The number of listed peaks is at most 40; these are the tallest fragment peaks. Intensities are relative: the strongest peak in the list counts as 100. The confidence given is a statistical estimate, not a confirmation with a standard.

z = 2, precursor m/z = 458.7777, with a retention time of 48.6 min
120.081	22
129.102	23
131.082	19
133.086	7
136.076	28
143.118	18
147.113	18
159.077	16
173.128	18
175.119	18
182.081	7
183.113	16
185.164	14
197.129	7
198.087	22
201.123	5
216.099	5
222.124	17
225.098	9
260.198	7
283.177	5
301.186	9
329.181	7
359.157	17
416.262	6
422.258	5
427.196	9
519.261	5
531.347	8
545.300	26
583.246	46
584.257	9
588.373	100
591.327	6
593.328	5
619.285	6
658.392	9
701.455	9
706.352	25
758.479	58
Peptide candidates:
* GTGLGSALLK: almost certain, 99%
Mods: none | Molecular formula: C40H73N11O13 | Mass error: +2.1 ppm | Intensity explained: 45% | Neutral mass: 915.541 Da | Stretches of unproven order: G1-T2, S6-L8
Fragment assignments:
120.081	22 none
129.102	23 y1-H2O
131.082	19 a2
133.086	7 none
136.076	28 none
143.118	18 none
147.113	18 y1
159.077	16 b2
173.128	18 none
175.119	18 none
182.081	7 none
183.113	16 none
185.164	14 none
197.129	7 none
198.087	22 b3-H2O
201.123	5 none
216.099	5 b3
222.124	17 none
225.098	9 none
260.198	7 y2
283.177	5 none
301.186	9 a4
329.181	7 b4
359.157	17 none
416.262	6 none
422.258	5 none
427.196	9 none
519.261	5 none
531.347	8 y5
545.300	26 none
583.246	46 none
584.257	9 none
588.373	100 y6
591.327	6 none
593.328	5 none
619.285	6 none
658.392	9 none
701.455	9 y7
706.352	25 none
758.479	58 y8

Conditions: The enzyme used for digestion was trypsin. Fragmentation by HCD; spectra measured on Q Exactive.